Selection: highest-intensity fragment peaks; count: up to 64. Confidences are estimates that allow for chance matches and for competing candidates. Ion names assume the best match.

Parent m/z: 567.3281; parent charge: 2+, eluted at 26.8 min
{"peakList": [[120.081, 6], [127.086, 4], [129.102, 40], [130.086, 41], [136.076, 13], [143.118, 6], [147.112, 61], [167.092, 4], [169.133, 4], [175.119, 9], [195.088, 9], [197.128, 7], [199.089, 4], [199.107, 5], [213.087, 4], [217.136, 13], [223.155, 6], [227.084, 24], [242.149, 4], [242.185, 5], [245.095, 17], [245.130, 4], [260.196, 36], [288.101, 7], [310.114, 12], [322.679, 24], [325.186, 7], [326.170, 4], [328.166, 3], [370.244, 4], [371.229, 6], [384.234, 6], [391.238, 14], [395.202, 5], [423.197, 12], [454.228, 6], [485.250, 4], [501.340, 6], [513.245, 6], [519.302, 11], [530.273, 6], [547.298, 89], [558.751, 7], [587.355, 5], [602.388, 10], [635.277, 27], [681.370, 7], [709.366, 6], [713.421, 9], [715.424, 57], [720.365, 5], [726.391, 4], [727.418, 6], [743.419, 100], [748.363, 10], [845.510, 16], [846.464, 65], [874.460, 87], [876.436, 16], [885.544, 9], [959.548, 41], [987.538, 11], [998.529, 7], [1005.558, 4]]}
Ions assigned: [(129.102, "y1-18"), (130.086, "y1-17"), (136.076, "immonium Y"), (147.112, "y1"), (169.133, "internal-PV-28"), (197.128, "internal-PV"), (217.136, "internal-MI-28"), (242.185, "y2-18"), (245.130, "internal-MI"), (260.196, "y2"), (322.679, "b5^2+"), (328.166, "internal-PVM"), (384.234, "b3"), (391.238, "y3"), (519.302, "a4"), (530.273, "b4-17"), (547.298, "b4"), (587.355, "y5"), (715.424, "a6"), (726.391, "b6-17"), (743.419, "b6"), (846.464, "a7"), (874.460, "b7"), (959.548, "a8"), (987.538, "b8")]
Peptide call: (cam)-RIGYPVMIK
Chance of being right: 65%
Competing matches: anything else 35%
Neutral mass: 1132.642 Da

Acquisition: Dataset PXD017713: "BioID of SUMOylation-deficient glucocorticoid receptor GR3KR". This one is from Homo sapiens. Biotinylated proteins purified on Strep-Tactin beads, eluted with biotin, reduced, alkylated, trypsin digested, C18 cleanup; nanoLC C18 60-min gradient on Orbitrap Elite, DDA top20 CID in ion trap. Peptides were generated by digestion with trypsin. Peptides were fragmented with HCD and the spectra were recorded on LTQ Orbitrap Elite.